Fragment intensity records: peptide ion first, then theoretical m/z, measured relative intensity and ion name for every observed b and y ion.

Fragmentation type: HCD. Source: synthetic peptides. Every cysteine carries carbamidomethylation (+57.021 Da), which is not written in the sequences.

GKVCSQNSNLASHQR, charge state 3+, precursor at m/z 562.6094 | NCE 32
- 175.119 12 y1
- 186.124 65 b2
- 285.192 25 b3
- 303.178 11 y2
- 356.198 12 y6^2
- 413.220 13 y7^2
- 440.236 18 y3
- 445.223 16 b4
- 527.268 88 y4
- 544.761 18 b10^2
- 598.306 100 y5
- 621.303 15 y11^2
- 660.313 15 b6
- 701.318 62 y12^2
- 711.390 31 y6
- 750.852 45 y13^2
- 825.433 23 y7
- 912.465 18 y8
- 975.431 29 b9

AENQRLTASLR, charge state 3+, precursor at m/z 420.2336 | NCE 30
- 175.119 12 y1
- 201.087 10 b2
- 288.203 2 y2
- 300.148 3 b5^2
- 315.130 1 b3
- 375.235 6 y3
- 408.756 5 y7^2
- 446.272 13 y4
- 472.785 10 y8^2
- 529.807 100 y9^2
- 547.320 11 y5
- 594.328 36 y10^2
- 599.290 3 b5
- 660.404 5 y6

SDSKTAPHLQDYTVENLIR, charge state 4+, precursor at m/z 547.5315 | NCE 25
- 175.119 18 y1
- 201.147 2 y3^2
- 203.066 5 b2
- 258.169 3 y4^2
- 288.203 31 y2
- 322.690 7 y5^2
- 372.224 5 y6^2
- 394.191 3 b11^3
- 401.287 21 y3
- 482.228 9 b13^3
- 515.251 3 b14^3
- 515.330 74 y4
- 533.270 8 b10^2
- 533.283 8 y13^3
- 558.265 3 b15^3
- 590.278 8 b6
- 590.783 44 b11^2
- 644.373 100 y5
- 662.353 8 y17^3
- 672.315 41 b12^2
- 722.839 90 b13^2
- 743.441 18 y6
- 772.373 32 b14^2
- 836.894 12 b15^2
- 844.489 3 y7
- 893.916 12 b16^2